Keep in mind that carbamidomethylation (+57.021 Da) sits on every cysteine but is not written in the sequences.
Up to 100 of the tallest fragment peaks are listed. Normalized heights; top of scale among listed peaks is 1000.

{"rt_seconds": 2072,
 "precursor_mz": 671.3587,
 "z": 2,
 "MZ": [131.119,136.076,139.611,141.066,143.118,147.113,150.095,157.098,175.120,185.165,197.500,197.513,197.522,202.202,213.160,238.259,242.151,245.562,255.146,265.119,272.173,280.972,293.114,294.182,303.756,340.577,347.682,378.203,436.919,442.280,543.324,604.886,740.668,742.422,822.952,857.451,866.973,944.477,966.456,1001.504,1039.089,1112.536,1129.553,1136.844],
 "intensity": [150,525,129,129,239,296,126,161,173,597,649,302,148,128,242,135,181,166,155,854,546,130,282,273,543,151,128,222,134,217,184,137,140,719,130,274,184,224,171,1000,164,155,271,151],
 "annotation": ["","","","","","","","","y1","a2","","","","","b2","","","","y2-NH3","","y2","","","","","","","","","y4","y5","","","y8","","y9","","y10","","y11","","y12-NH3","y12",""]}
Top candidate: VLQGSDAGATGLPR (0.90)
Mods: none; Molecular formula: C56H96N18O20; Calculated mass: 1340.7048 Da; Precursor mass error: -1.5 ppm; Explained intensity: 40%; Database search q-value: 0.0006; Protein: Synaptopodin-2 (SYNPO2, F6QCJ5); Residues: 270-283; Species: Equus caballus; Neutral mass: 1340.703 Da

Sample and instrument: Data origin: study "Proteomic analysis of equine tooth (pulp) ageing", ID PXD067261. The sample comes from Equus caballus. Recorded for this sample: material: dental pulp of cheek tooth; extract: guanidine hydrochloride extract. Protease for the digest: trypsin. Instrument of acquisition: Q Exactive HF.